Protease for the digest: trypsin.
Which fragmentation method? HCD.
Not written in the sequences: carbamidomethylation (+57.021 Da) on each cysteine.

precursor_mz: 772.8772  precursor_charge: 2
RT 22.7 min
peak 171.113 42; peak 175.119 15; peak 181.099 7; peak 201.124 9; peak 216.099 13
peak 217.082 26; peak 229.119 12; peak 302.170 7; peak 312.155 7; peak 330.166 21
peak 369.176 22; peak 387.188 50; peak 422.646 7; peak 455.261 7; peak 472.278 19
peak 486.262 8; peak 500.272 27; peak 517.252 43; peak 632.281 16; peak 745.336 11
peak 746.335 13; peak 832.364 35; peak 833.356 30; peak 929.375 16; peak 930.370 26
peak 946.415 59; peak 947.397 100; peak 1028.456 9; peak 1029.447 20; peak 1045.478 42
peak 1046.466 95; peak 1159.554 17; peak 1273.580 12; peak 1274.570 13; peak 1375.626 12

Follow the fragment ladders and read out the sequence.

Charge 2+ and m/z 772.8772 put the neutral mass of the precursor at 1543.740 Da.

Reading from the C-terminal end, the y series starts at water plus a proton (19.018):
y1 175.119: +156.101 = R
y? 517.252: +342.133 = a gap, left open
y? 745.336: +228.084 = a mass that would fit M + P, or N + N
y? 832.364: +87.028 = S
y? 946.415: +114.051 = N
y? 1045.478: +99.063 = V
y? 1273.580: +228.102 = a mass that would fit D + L/I, or E + V, or M + P, or N + N
Subtract the last y ion from the whole peptide (MH+): 271.17 = a gap, left open

In the b series, reading runs from the N-terminus and begins at a proton (1.007):
b2 171.113: +170.106 = a mass that would fit A + V, or G + L/I
b4 387.188: +216.075 = a mass that would fit D + T, or E + S
b5 500.272: +113.084 = L/I

b 171.113 plus y 1273.580 differs from the neutral mass plus two protons by 101.06 = T
b 387.188 plus y 1273.580 differs from the neutral mass plus two protons by 115.01 = D

Putting the steps together: [170.106 Da]TDLVNS[228.084 Da][342.133 Da]R. This is not a full sequence. Leu and Ile weigh the same, so both are written L.

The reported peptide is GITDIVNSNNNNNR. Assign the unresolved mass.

GI weighs 170.106, for the gap of 170.106.
NN weighs 228.086, for the gap of 228.084.
NNN weighs 342.129, for the gap of 342.133.
Peptide mass: 1543.734 Da (calculated).

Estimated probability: 0.99
Matched peaks: 171.11: b2, 175.12: y1, 201.12: internal DI-28, 217.08: internal TD, 229.12: internal DI, 312.16: internal ITD-18, 330.17: internal ITD, 369.18: b4-18, 387.19: b4, 472.28: a5, 500.27: b5, 517.25: y4, 745.34: y6, 832.36: y7, 929.38: y8-17, 946.42: y8, 1028.46: y9-17, 1045.48: y9, 1273.58: y11